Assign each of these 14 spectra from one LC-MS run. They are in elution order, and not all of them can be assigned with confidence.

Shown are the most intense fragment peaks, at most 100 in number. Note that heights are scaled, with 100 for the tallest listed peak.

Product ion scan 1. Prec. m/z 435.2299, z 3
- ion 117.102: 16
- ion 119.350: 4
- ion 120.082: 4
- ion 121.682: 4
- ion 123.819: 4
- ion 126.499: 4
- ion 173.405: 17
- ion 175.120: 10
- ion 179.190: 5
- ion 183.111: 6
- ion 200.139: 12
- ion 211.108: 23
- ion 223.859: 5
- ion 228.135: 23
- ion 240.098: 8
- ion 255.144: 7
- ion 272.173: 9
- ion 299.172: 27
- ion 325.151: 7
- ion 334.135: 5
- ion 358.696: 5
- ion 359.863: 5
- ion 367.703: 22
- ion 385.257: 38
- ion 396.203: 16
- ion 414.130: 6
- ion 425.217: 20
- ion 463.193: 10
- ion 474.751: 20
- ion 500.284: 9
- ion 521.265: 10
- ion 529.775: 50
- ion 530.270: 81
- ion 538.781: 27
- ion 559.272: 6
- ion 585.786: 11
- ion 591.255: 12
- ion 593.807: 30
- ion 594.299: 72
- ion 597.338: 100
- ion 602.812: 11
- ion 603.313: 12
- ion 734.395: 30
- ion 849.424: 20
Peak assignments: 597.338 = y5; 530.270 = y9-NH3++; 594.299 = y10-NH3++; 529.775 = y9-H2O++; 385.257 = y3; 734.395 = y6; 593.807 = y10-H2O++; 299.172 = y5++; 538.781 = y9++; 228.135 = b2; 211.108 = b2-NH3; 367.703 = y6++; 849.424 = y7; 425.217 = y7++; 474.751 = y8++; 200.139 = a2; 603.313 = y10++ M+1; 602.812 = y10++; 175.120 = y1; 500.284 = y4; 272.173 = y2; 255.144 = y2-NH3; 358.696 = y6-H2O++
Peptide call: VQQVDHPDLPR
Confidence: confident, 99%
Formula: C56H90N18O18
Precursor neutral mass: 1302.668 Da
Order taken from the database: none

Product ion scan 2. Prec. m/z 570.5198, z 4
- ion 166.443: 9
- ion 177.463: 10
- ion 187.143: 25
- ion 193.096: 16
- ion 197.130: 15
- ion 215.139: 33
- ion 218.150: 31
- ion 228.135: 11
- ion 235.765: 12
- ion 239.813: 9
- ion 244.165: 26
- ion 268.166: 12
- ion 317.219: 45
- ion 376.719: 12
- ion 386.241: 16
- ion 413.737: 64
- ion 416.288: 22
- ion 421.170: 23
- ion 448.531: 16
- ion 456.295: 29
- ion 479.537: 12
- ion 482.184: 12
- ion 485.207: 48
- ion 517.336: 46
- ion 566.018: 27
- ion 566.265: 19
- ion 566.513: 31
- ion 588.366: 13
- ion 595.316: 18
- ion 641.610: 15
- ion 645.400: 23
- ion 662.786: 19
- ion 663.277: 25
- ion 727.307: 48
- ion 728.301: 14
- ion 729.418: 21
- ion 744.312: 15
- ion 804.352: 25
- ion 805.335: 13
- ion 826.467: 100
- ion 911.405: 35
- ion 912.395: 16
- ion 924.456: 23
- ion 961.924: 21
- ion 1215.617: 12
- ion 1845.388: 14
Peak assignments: 826.467 = y8; 413.737 = y8++; 727.307 = b12++; 485.207 = b12+++; 566.513 = prec-NH3++++ M+1; 566.018 = prec-H2O++++; 244.165 = y2; 804.352 = b14++; 961.924 = b17++; 729.418 = y7; 662.786 = b11++; 566.265 = prec-NH3++++; 595.316 = y11++; 641.610 = b17+++
Peptide call: SDHEEKNSYPHQ(deam)PGSLDLPK
Confidence: likely, 65%
Next best: SDHEEKN(deam)SYPHQPGSLDLPK - unlikely, 20%
Positional isomers that this scan does not fully resolve.
Precursor neutral mass: 2278.050 Da

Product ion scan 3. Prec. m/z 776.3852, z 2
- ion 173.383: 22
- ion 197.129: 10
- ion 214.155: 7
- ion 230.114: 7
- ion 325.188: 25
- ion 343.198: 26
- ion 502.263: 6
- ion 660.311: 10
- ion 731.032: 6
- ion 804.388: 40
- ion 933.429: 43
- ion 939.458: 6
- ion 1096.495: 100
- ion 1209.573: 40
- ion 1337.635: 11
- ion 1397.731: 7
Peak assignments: 1096.495 = y9; 933.429 = y8; 1209.573 = y10; 804.388 = y7; 343.198 = b3; 325.188 = b3-H2O; 1337.635 = y11; 660.311 = y11-H2O++; 197.129 = b2-H2O; 230.114 = int TQ
Peptide call: ITQIYEGTN(deam)Q(deam)VQR
Confidence: unlikely, 30%
Next best: ITQIYEGTNQ(deam)VQ(deam)R - unlikely, 30%; ITQIYEGTN(deam)QVQ(deam)R - unlikely, 25%
Positional isomers that this scan does not fully resolve.
Precursor neutral mass: 1550.756 Da

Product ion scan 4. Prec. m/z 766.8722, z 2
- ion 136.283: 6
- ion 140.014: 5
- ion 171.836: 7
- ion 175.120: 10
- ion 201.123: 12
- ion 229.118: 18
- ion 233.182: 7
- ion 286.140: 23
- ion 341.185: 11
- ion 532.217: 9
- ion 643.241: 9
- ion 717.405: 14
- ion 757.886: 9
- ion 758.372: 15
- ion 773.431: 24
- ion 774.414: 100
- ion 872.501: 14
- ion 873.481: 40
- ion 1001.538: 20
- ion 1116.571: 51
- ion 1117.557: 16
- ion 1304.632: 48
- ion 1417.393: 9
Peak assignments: 774.414 = y7; 1116.571 = y10; 1304.632 = y12; 873.481 = y8; 286.140 = b3; 1001.538 = y9; 229.118 = b2; 201.123 = a2; 175.120 = y1; 643.241 = b6-NH3
Peptide call: VEGMDQVGSNQ(deam)VIR
Confidence: possible, 50%
Next best: VEGMDQVGSN(deam)QVIR - possible, 40%
Positional isomers that this scan does not fully resolve.
Precursor neutral mass: 1531.730 Da

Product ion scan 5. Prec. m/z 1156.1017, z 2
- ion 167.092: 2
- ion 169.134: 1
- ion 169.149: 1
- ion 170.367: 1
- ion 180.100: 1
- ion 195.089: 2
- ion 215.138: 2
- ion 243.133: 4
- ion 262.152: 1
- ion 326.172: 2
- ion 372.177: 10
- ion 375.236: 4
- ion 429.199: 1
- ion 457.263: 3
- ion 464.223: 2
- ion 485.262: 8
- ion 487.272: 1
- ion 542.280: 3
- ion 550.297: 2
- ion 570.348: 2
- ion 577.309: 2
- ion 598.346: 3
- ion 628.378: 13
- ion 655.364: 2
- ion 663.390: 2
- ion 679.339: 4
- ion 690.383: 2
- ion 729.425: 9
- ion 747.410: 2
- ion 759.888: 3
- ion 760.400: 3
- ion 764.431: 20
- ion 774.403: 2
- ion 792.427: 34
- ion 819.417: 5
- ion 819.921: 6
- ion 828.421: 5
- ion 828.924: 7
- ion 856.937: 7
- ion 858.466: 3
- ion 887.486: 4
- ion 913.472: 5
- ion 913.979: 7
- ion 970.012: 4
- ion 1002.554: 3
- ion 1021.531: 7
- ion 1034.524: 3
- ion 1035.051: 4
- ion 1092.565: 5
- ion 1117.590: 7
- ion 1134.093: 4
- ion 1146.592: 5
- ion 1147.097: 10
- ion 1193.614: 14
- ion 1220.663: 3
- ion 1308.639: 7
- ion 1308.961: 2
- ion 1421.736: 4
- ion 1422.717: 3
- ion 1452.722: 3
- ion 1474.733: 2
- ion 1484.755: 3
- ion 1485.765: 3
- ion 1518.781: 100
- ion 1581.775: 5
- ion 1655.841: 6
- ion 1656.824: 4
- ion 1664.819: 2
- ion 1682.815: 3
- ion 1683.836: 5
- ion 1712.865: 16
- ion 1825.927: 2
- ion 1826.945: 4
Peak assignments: 1518.781 = y14; 792.427 = b7; 764.431 = a7; 1712.865 = y16; 1193.614 = y11; 628.378 = y6; 1147.097 = prec-NH3++; 372.177 = b3; 729.425 = y7; 485.262 = b4; 1021.531 = y9; 828.924 = y15++ M+1; 856.937 = y16++; 913.979 = y17++ M+1; 1117.590 = b10; 1308.639 = y12; 819.921 = y15-NH3++; 1655.841 = y15; 1146.592 = prec-H2O++; 828.421 = y15++; 1092.565 = y10; 913.472 = y17++; 819.417 = y15-H2O++; 1581.775 = b14; 970.012 = y18++; 1826.945 = y17 M+1; 375.236 = y3; 243.133 = b2; 1421.736 = y13; 759.888 = y14++; 457.263 = a4; 1034.524 = y19++; 1682.815 = b15; 858.466 = y8; 598.346 = b5; 1452.722 = b13; 1002.554 = b9; 1825.927 = y17; 655.364 = b6; 550.297 = b10-H2O++; 570.348 = a5; 1664.819 = b15-H2O; 215.138 = a2; 195.089 = int GH; 167.092 = int GH-CO; 774.403 = b7-H2O; 326.172 = int PLD; 262.152 = y2
Peptide call: LEEILGHPLDTAYETPGVLSR at M+1
Confidence: confident, 99%
Formula: C103H164N26O34
Precursor neutral mass: 2310.189 Da (M+1 peak)
Order taken from the database: L1-E2, P16-V18, S20-R21

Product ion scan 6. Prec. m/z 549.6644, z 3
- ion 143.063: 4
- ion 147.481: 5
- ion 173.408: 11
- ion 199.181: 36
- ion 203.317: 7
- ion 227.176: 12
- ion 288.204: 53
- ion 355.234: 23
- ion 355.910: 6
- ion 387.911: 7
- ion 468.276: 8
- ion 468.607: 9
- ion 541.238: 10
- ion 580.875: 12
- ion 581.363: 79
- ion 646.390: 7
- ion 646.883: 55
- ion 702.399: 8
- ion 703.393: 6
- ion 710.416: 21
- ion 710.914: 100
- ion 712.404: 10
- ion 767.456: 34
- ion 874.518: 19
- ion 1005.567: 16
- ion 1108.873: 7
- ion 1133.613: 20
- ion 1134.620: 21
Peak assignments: 710.914 = y12++; 581.363 = y10++; 646.883 = y11++; 288.204 = y2; 199.181 = a2; 767.456 = y13++; 355.234 = b3; 227.176 = b2; 702.399 = y12-NH3++
Peptide call: ILQMPLRPPVVN(deam)IR
Confidence: probable, 90%
Formula: C75H131N21O18S
Precursor neutral mass: 1645.971 Da
Order taken from the database: P5-N12, I13-R14

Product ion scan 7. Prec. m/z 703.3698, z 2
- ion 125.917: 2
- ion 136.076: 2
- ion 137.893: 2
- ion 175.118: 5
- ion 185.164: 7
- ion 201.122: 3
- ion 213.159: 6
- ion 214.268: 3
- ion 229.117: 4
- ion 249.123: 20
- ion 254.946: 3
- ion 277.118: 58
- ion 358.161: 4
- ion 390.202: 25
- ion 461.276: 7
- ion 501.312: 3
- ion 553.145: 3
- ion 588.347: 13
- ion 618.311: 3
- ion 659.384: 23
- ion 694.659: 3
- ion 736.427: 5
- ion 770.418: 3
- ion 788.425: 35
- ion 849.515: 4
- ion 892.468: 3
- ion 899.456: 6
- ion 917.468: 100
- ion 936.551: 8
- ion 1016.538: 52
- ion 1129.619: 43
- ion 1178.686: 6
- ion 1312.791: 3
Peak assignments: 917.468 = y8; 277.118 = b2; 1016.538 = y9; 1129.619 = y10; 788.425 = y7; 390.202 = b3; 659.384 = y6; 249.123 = a2; 588.347 = y5; 185.164 = int LV-CO; 899.456 = y8-H2O; 213.159 = int LV; 175.118 = y1; 229.117 = int VE; 358.161 = int VEE; 618.311 = b5; 770.418 = y7-H2O; 501.312 = y4; 201.122 = int VE-CO
Peptide call: FELVEEASNVLR
Confidence: confident, 99%
Formula: C62H100N16O21
Precursor neutral mass: 1404.725 Da
Order taken from the database: F1-E2, N9-L11

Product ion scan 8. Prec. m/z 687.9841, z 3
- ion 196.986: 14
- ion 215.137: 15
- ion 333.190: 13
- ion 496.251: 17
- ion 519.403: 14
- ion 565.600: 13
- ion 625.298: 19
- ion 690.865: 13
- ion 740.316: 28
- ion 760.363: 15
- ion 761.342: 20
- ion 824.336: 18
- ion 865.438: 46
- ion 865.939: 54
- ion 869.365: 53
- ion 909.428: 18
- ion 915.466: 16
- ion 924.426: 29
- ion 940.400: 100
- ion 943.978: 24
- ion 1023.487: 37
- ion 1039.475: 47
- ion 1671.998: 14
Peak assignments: 940.400 = y8; 869.365 = y7; 1039.475 = y9; 1023.487 = b9; 924.426 = b8; 740.316 = y6; 761.342 = b7; 625.298 = y5; 496.251 = y4; 333.190 = y3
Peptide call: FQ(deam)GQEVAYVVAEDEYSAR
Confidence: possible, 50%
Next best: FQGQ(deam)EVAYVVAEDEYSAR - possible, 40%
Positional isomers that this scan does not fully resolve.
Precursor neutral mass: 2060.930 Da

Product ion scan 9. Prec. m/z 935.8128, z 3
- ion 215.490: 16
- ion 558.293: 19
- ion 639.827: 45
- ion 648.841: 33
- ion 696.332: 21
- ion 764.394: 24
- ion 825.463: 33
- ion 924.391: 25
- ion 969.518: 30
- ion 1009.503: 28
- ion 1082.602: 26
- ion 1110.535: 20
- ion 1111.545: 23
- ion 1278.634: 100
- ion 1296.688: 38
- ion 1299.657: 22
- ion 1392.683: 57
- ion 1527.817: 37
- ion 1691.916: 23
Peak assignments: 1278.634 = y12; 1392.683 = y13; 639.827 = y12++; 1296.688 = b12-H2O; 1527.817 = b14; 825.463 = b7; 648.841 = b12-H2O++; 969.518 = b9; 1009.503 = y9; 1082.602 = b10; 764.394 = b14++; 1111.545 = y10 M+1; 1110.535 = y10
Peptide call: VTHQLFVSGLMTVNPATNTVYVNN(deam)GK
Confidence: likely, 65%
Next best: VTHQLFVSGLMTVNPATN(deam)TVYVNNGK - unlikely, 15%; VTHQLFVSGLMTVNPATNTVYVN(deam)NGK - unlikely, 10%
Positional isomers that this scan does not fully resolve.
Precursor neutral mass: 2804.417 Da

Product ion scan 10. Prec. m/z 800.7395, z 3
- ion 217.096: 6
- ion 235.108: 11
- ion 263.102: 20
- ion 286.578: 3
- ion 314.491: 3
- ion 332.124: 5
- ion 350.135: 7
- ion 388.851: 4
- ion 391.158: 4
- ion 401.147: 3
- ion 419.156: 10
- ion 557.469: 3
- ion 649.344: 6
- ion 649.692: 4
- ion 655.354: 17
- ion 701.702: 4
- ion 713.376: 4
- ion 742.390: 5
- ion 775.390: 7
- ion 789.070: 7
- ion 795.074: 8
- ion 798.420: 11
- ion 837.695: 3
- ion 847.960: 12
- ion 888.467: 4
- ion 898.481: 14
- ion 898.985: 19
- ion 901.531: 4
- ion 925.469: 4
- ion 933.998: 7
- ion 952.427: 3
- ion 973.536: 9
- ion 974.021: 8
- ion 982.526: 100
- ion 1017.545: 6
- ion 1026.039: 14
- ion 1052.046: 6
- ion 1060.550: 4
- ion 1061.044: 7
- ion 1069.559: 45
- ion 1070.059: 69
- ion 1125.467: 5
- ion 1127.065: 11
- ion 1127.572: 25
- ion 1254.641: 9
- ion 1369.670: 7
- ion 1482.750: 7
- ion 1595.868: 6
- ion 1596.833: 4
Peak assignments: 982.526 = y17++; 1070.059 = y19++ M+1; 1069.559 = y19++; 1127.572 = y20++ M+1; 263.102 = b2; 898.985 = y15++ M+1; 1026.039 = y18++; 898.481 = y15++; 847.960 = y14++; 235.108 = a2; 1127.065 = y20++; 798.420 = y13++; 419.156 = b4-H2O; 1254.641 = y10; 974.021 = y17-NH3++; 1369.670 = y11; 933.998 = y16++; 1061.044 = y19-NH3++; 775.390 = y6; 350.135 = b3; 1482.750 = y12; 332.124 = b3-H2O; 713.376 = y19+++; 888.467 = y7; 1060.550 = y19-H2O++
Peptide call: FDSSPATVILDHTQLQQ(deam)LTER
Confidence: possible, 50%
Next best: FDSSPATVILDHTQLQ(deam)QLTER - possible, 45%
Positional isomers that this scan does not fully resolve.
Precursor neutral mass: 2399.197 Da

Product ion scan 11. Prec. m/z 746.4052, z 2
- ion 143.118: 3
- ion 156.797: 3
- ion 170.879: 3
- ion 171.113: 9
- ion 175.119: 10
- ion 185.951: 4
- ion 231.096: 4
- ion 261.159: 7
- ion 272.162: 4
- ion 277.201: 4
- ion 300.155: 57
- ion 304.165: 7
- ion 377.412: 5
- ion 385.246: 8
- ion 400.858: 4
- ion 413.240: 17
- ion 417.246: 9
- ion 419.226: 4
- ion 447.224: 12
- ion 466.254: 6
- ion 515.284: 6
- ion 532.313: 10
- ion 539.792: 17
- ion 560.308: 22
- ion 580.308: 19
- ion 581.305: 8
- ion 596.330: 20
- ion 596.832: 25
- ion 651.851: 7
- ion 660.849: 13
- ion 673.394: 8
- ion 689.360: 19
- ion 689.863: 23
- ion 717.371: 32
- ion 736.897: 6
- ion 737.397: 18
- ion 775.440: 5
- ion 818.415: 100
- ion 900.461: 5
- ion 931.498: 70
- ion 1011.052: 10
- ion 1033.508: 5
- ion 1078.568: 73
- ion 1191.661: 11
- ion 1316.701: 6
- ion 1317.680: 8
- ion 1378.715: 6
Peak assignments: 818.415 = y6; 1078.568 = y8; 931.498 = y7; 300.155 = b3; 717.371 = y5; 596.832 = y9++ M+1; 689.863 = y11++ M+1; 560.308 = b5; 596.330 = y9++; 689.360 = y11++; 580.308 = y4; 737.397 = prec-NH3++; 539.792 = y8++; 413.240 = b4; 660.849 = y10++; 447.224 = int GELF; 1191.661 = y9; 175.119 = y1; 532.313 = a5; 417.246 = y3; 171.113 = b2; 385.246 = a4; 673.394 = b6; 261.159 = int LF; 651.851 = y10-H2O++; 304.165 = y2; 1316.701 = b11; 736.897 = prec-H2O++; 466.254 = y7++; 272.162 = a3; 143.118 = a2
Peptide call: LGELFITHYLER at M+1
Confidence: confident, 99%
Formula: C70H107N17O19
Precursor neutral mass: 1490.796 Da (M+1 peak)
Order taken from the database: none

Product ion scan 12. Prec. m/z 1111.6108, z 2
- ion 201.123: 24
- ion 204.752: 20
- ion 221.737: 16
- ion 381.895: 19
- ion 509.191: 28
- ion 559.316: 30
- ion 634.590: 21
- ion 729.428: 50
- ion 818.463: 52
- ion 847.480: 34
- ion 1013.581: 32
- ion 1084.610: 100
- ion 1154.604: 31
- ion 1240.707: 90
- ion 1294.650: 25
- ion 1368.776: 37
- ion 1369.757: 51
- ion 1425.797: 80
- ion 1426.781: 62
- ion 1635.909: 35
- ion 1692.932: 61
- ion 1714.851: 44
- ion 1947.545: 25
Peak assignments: 1084.610 = y11; 1240.707 = y13; 1425.797 = y15; 1692.932 = y18; 818.463 = y17++; 729.428 = y7; 1368.776 = y14; 1635.909 = y17; 1013.581 = y10; 559.316 = y5; 201.123 = a2
Peptide call: VEVTTGPLGQGVANAVGLALAER
Confidence: probable, 90%
Formula: C96H164N28O32
Precursor neutral mass: 2221.207 Da
Order taken from the database: V1-T5, P7-L8, G11-V12, N14-V16, G17-L18, A19-R23

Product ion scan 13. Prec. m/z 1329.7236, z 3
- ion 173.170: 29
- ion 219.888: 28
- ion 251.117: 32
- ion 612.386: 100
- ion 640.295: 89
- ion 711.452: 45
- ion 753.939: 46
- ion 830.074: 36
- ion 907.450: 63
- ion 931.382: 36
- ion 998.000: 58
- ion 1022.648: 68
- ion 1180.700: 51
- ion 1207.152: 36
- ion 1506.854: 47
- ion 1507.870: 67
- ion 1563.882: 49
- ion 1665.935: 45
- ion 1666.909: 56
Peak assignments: 612.386 = y5; 640.295 = b7; 1022.648 = y9; 1507.870 = y15 M+1; 907.450 = b10; 1180.700 = y11; 1563.882 = y16; 1506.854 = y15; 753.939 = y15++; 711.452 = y6
Peptide call: GDPADALPAVQQM(ox)LATTSNLVLVTGPGTASAPTIVPILNR at M+1
Confidence: possible, 55%
Precursor neutral mass: 3986.149 Da (M+1 peak)

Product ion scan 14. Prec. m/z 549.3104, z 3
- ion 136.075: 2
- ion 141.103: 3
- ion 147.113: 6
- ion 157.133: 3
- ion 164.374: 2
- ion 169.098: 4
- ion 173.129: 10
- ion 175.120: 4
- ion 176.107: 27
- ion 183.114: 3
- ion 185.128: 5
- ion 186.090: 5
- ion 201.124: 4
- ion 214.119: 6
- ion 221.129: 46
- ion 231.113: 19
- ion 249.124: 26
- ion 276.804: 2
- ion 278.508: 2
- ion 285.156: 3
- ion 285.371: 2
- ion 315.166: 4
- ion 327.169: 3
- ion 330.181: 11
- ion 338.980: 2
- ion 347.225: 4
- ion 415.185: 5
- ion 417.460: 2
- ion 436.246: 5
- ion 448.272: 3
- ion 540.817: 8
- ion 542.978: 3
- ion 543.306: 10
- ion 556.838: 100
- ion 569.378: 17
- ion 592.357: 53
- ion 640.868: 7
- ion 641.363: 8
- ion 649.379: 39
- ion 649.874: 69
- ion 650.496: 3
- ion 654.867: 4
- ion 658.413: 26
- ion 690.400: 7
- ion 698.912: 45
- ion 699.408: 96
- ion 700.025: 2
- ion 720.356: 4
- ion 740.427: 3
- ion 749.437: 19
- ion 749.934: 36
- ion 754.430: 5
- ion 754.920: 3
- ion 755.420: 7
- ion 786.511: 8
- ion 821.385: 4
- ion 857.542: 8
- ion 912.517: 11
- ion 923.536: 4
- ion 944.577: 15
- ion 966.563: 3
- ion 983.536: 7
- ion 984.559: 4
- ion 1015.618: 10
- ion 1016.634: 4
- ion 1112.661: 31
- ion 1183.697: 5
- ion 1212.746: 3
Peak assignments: 556.838 = y11++; 699.408 = y14++; 649.874 = y13++; 592.357 = y12++; 221.129 = a2; 749.934 = y15++; 1112.661 = y11; 658.413 = y6; 249.124 = b2; 231.113 = b2-H2O; 944.577 = y9; 330.181 = b3-H2O; 1015.618 = y10; 543.306 = prec-H2O+++; 173.129 = int TV-CO; 857.542 = y8; 786.511 = y7; 641.363 = y13-NH3++; 640.868 = y13-H2O++; 690.400 = y14-H2O++; 147.113 = y1; 1183.697 = y12; 169.098 = int AP; 201.124 = int TV; 347.225 = y3; 327.169 = int APAS; 183.114 = int TV-H2O; 448.272 = y4; 141.103 = int AP-CO
Peptide call: FTVN(deam)APASAKPITSLK
Confidence: confident, 98%
Formula: C75H124N18O23
Precursor neutral mass: 1644.909 Da
Order taken from the database: P11-I12, S14-L15

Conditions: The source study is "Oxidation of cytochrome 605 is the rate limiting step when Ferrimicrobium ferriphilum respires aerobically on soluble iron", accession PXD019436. Species: Ferrimicrobium acidiphilum DSM 19497. The sample: strain: DSM 19497; material: cells. Proteolytic enzyme: trypsin. Data were collected with HCD fragmentation on Orbitrap Fusion.